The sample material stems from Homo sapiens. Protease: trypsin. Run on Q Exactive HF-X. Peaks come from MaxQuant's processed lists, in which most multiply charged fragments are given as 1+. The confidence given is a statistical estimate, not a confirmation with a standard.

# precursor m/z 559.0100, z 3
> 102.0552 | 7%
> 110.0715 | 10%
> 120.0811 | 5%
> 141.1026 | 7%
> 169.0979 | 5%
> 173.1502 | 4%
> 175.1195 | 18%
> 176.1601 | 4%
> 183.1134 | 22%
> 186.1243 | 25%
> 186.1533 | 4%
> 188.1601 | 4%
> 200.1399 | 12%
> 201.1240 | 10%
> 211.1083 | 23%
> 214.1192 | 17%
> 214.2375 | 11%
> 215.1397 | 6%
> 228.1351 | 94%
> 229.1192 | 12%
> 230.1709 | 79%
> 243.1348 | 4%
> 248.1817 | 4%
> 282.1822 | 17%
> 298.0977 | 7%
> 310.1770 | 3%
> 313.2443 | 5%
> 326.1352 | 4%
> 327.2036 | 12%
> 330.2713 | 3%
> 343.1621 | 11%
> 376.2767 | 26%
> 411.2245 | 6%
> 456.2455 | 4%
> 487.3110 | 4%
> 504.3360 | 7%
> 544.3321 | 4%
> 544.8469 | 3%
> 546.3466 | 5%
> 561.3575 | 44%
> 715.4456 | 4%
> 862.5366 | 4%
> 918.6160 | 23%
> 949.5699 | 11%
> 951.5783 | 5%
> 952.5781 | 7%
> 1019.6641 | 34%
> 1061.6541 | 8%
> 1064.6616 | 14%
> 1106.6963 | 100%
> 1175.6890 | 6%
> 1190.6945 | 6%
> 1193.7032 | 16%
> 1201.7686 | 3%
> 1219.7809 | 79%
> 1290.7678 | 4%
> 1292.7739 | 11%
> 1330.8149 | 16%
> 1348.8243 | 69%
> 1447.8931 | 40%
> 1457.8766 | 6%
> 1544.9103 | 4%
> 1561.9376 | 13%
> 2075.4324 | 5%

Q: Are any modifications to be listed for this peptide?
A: Yes, it is modified: a TMT 6/10/11-plex tag on K8 and a TMT 6/10/11-plex tag on K11.

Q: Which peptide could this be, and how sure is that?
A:
#1 INVELSTK[TMT6plex]GQK[TMT6plex], probability 99%

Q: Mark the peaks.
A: 1106.6963 [y6], 228.1351 [b2], 1219.7809 [y7], 230.1709 [cleaved tag], 1348.8243 [y8], 561.3575 [y3], 1447.8931 [y9], 1019.6641 [y5], 376.2767 [y1], 186.1243 [int(NV-CO)], 918.6160 [y4], 211.1083 [b2-NH3], 183.1134 [int(LS-H2O)], 214.1192 [int(NV)], 1330.8149 [y8-H2O], 1561.9376 [y10], 229.1192 [int(VE)], 200.1399 [a2], 327.2036 [b3], 343.1621 [int(NVE)], 201.1240 [int(LS)], 102.0552 [imm. E], 504.3360 [y2], 215.1397 [int(EL-CO)], 546.3466 [int(STK[TMT6plex])], 1544.9103 [y10-NH3], 487.3110 [y2-NH3], 243.1348 [int(EL)], 544.3321 [y3-NH3], 715.4456 [y9-H2O²⁺], 456.2455 [b4], 544.8469 [y6-H2O²⁺], 310.1770 [b3-NH3], 1201.7686 [y7-H2O]